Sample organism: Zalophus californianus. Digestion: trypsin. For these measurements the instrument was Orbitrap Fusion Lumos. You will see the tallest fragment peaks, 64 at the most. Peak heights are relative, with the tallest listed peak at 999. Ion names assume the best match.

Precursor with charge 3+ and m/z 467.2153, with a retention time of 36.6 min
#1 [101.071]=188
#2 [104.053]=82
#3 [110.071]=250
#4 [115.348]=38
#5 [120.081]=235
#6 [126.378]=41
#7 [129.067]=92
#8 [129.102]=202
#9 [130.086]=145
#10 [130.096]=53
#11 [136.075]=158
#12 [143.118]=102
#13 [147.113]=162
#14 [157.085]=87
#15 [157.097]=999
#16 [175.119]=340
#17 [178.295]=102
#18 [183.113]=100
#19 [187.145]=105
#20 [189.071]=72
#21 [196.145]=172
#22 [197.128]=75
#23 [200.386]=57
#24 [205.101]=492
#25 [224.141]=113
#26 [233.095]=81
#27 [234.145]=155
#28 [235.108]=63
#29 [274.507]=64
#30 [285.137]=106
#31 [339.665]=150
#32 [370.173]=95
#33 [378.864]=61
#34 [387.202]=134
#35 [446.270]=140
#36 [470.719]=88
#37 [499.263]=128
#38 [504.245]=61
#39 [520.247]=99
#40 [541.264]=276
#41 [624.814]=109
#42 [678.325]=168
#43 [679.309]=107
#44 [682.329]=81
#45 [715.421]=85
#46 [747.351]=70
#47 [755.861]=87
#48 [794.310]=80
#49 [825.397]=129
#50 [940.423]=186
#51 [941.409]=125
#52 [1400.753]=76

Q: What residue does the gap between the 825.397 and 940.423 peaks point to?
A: Gap 115.026: aspartate (D), residue mass 115.027.

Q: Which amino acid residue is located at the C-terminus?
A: That is lysine (K).

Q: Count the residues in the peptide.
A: Number of residues: 13.

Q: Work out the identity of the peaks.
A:
ion	m/z
y1	147.113
y2	234.145
y5	541.264
y6	678.325
y6^2	339.665
y7	825.397
y8	940.423
y8^2	470.719
y9^2	520.247
b2	233.095
y1-H2O	129.102
y1-NH3	130.086
a2	205.101
Imm-M	104.053
Imm-H	110.071
Imm-F	120.081
Imm-Y	136.075

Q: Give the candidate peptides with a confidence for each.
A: TMGAVDFHGSYSK
Assignment confidence: confident

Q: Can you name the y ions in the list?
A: y1, y2, y5, y6, y7, y8 and y9.

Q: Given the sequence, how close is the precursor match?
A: The calculated m/z is 467.2152, so the error is +0.2 ppm.

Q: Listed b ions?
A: b2.